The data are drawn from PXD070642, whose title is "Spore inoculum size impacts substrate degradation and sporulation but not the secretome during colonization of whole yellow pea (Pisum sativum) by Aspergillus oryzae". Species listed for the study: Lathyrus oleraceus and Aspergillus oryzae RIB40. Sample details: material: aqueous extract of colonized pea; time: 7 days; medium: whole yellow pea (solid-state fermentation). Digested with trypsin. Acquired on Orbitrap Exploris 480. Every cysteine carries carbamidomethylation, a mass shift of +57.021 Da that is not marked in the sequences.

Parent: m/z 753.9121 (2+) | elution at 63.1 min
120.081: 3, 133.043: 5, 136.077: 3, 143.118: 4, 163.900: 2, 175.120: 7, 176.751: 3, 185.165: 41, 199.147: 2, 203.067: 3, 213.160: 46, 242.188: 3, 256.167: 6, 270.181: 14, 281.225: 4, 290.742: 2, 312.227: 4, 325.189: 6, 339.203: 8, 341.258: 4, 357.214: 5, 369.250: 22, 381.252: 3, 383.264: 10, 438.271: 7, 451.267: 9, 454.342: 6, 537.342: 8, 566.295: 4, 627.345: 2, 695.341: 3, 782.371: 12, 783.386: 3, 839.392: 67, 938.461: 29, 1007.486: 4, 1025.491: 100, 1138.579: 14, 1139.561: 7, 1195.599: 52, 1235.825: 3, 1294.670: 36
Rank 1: LVVGISVGSEDLYR
How sure: firm
Formula: C67H111N17O22
Intensity explained: 83%
Bonds covered: 11 of 13
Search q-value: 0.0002
Protein match: Probable glucan endo-1,3-beta-glucosidase eglC (eglC, Q2UUZ1)
Protein positions: 119-132
Taxon: Aspergillus oryzae
Neutral mass: 1505.810 Da
Ion assignments: 1025.491 y9+, 839.392 y7+, 1195.599 y11+, 213.160 b2+, 185.165 a2+, 1294.670 y12+, 938.461 y8+, 369.250 b4+, 1138.579 y10+, 270.181 internal-VGI, 782.371 y6+, 451.267 y3+, 175.120 y1+, 256.167 internal-VVG, 357.214 internal-VGIS, 312.227 b3+, 341.258 a4+, 566.295 y4+, 1007.486 y9-H2O+, 695.341 y5+, 136.077 immonium Y